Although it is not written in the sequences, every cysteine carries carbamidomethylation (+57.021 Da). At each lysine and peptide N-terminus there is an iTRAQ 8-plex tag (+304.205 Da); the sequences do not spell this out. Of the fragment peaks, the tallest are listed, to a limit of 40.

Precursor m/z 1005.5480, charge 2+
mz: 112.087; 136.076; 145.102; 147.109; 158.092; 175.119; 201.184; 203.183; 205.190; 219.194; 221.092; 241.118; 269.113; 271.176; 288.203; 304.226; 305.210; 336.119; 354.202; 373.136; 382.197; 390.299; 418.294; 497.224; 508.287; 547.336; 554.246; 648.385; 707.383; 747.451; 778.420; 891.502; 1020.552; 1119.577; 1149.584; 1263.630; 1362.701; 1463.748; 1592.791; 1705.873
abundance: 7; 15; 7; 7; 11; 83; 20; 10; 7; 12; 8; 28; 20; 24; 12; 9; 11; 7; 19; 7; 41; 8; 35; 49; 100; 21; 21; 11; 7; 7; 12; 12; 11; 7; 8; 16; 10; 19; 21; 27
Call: LETVNEEIAFQASVR, very high
Modifications: only the fixed ones; Elemental formula: C81[13C]7H144N23[15N]O29; Theoretical neutral mass: 2009.0736 Da; Intensity explained: 42%; Backbone bonds with an ion: 10 of 14; From protein: Uncharacterized protein (PTTT1_LOCUS21, A0A8J9RY30); Protein positions: 172-186; Protein's organism: Phaeodactylum tricornutum
Identified fragments: R-17 immonium = 112.087, y1-17 = 158.092, y1 = 175.119, cleaved tag = 305.210, int. NEE = 373.136, a1 = 390.299, b1 = 418.294, b2 = 547.336, b3 = 648.385, y6 = 707.383, b4 = 747.451, y7 = 778.420, y8 = 891.502, y9 = 1020.552, b7 = 1119.577, y10 = 1149.584, y11 = 1263.630, y12 = 1362.701, y13 = 1463.748, y14 = 1592.791

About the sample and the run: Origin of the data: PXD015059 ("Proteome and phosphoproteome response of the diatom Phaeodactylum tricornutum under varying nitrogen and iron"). Origin (species): Phaeodactylum tricornutum. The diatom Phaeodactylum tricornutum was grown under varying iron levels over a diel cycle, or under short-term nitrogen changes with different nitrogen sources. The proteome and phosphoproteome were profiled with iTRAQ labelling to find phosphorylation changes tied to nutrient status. Sample conditions: material: cells. Protease used: trypsin. These spectra were measured on LTQ Orbitrap Velos.